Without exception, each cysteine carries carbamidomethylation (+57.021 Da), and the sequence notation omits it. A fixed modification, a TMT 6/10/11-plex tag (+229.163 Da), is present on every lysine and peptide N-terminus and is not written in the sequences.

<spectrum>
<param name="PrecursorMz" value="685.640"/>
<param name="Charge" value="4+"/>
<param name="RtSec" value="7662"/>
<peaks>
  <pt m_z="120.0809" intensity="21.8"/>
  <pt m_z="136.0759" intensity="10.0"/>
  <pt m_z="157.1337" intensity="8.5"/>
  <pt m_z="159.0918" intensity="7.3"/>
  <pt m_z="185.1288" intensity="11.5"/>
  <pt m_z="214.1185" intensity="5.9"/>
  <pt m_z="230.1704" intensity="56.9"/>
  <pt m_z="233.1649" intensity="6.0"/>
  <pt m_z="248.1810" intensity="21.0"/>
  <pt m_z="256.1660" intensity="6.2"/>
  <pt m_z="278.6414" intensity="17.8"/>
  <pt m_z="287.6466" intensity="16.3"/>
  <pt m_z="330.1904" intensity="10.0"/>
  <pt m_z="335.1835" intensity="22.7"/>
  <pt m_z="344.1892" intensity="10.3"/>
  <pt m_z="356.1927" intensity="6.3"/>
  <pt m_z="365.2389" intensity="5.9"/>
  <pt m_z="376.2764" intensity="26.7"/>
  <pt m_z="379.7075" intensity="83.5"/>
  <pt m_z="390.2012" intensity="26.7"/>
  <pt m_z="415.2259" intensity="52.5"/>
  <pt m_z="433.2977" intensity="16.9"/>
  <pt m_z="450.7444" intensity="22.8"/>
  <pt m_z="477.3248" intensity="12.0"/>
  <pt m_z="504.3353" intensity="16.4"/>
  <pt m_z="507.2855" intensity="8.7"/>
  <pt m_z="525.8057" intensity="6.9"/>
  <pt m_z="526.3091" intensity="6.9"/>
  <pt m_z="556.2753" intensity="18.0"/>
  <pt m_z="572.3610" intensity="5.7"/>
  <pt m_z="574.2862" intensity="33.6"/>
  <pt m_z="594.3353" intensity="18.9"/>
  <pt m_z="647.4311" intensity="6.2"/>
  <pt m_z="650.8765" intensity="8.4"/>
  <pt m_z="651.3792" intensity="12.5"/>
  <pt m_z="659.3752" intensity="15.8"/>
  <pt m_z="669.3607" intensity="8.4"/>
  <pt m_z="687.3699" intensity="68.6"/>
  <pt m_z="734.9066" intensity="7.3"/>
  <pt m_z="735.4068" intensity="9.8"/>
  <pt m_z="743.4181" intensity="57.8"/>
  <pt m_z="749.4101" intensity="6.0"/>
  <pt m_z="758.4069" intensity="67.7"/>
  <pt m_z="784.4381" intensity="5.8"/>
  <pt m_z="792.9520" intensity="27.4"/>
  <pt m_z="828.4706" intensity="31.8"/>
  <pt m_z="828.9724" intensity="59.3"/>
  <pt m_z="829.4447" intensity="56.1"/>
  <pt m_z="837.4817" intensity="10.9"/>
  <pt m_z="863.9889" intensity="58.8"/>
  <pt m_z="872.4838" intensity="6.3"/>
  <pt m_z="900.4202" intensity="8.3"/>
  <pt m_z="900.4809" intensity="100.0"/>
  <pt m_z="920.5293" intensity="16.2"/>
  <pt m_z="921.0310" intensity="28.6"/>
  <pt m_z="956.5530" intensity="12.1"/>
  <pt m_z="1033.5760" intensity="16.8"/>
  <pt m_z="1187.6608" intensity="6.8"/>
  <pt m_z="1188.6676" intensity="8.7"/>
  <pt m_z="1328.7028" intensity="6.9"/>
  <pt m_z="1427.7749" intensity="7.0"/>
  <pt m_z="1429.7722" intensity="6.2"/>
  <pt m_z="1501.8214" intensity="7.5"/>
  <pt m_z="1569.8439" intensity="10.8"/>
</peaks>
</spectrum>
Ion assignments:
* 900.4809 = b7
* 687.3699 = b4
* 758.4069 = b5
* 828.9724 = y13(2+) iso1
* 863.9889 = y14(2+)
* 743.4181 = y11(2+)
* 230.1704 = whole tag
* 829.4447 = b6
* 574.2862 = b3
* 828.4706 = y13(2+)
* 921.0310 = y15(2+) iso1
* 792.9520 = y12(2+)
* 390.2012 = b1
* 376.2764 = y1
* 120.0809 = F immonium
* 594.3353 = y8(2+)
* 556.2753 = b3-H2O
* 433.2977 = y2
* 1033.5760 = y7-NH3
* 504.3353 = y3
* 920.5293 = y15(2+)
* 659.3752 = a4
* 651.3792 = y9(2+) iso1
* 185.1288 = internal IA
* 837.4817 = y5
* 735.4068 = y11-NH3(2+) iso1
* 1188.6676 = y8 iso1
* 157.1337 = internal IA-CO
* 669.3607 = b4-H2O
* 650.8765 = y9(2+)
* 159.0918 = W immonium
* 734.9066 = y11-NH3(2+)
* 526.3091 = y7(2+) iso1
* 525.8057 = y7(2+)
* 1187.6608 = y8
* 356.1927 = internal AAVN
* 872.4838 = a7
* 256.1660 = internal IAA
* 214.1185 = internal VN
* 784.4381 = y12-NH3(2+)
Top hit: CPSIAAAIAAVNALHGRWFAGK 99%
Modified residues: only the fixed ones
Source protein: RNA-binding protein 39 (Rbm39, Q8VH51)
Residues: 478-499
Neutral mass: 2738.531 Da
Residues the ladder does not order: P2-S3, N12-A13, G16-R17, W18-F19

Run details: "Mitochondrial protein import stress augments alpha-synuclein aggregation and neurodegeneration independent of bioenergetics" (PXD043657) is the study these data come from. The sample under study is from Mus musculus. Conditions of this sample: material: spinal cord, Triton X-100 insoluble fraction; extract: 0.5% Triton X-100 insoluble fraction. Digestion of the proteins employed trypsin. The instrument used was Orbitrap Fusion Lumos.